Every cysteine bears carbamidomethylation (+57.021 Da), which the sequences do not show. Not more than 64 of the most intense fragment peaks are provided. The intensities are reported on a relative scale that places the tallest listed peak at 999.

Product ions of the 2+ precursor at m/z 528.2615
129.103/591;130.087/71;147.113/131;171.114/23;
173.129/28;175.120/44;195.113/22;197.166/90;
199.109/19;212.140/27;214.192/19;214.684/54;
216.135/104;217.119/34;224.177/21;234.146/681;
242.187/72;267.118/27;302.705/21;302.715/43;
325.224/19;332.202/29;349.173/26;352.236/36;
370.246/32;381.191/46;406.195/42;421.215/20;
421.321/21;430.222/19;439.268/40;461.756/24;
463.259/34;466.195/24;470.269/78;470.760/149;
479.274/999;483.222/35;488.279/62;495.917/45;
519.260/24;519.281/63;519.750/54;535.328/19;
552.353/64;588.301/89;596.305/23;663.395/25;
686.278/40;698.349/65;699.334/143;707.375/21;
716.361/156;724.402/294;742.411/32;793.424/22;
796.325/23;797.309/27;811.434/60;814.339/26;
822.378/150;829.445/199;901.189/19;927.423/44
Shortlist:
- KIQS(ph)LGDSK, 0.99
Mods: phosphorylation on S4 | Error: +2.3 ppm | Matched intensity: 76% | Bonds covered: 8 of 8 | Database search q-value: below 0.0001 | Protein match: Alanine--tRNA ligase, cytoplasmic (AARS1, P49588) | Location: 396-404 | Protein's organism: Homo sapiens | Neutral mass: 1054.508 Da
Identified fragments:
y1-18	129.103
y1-17	130.087
y1	147.113
internal-LG	171.114
a2	214.192
y2-18	216.135
y2-17	217.119
b2-18	224.177
y2	234.146
b2	242.187
y3	349.173
b3-18	352.236
b3	370.246
y4	406.195
b4-98	439.268
p-98^2+	479.274
p-18^2+	519.260
y5	519.281
p-17^2+	519.750
b5-98	552.353
y6-98	588.301
y6	686.278
y7-98	716.361
b7-98	724.402
y7-18	796.325
y7-17	797.309
b8-98	811.434
y7	814.339
b7	822.378
y8-98	829.445
y8	927.423

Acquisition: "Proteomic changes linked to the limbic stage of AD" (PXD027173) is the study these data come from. Material from Homo sapiens was analysed. Recorded for this sample: material: brain tissue, perirhinal cortex; clinical group: Alzheimer's disease (Braak stage III-IV); extract: Fe(III)-IMAC phosphopeptide enrichment. Peptides were generated by digestion with trypsin. The spectra come from Q Exactive HF, and fragmentation was by HCD.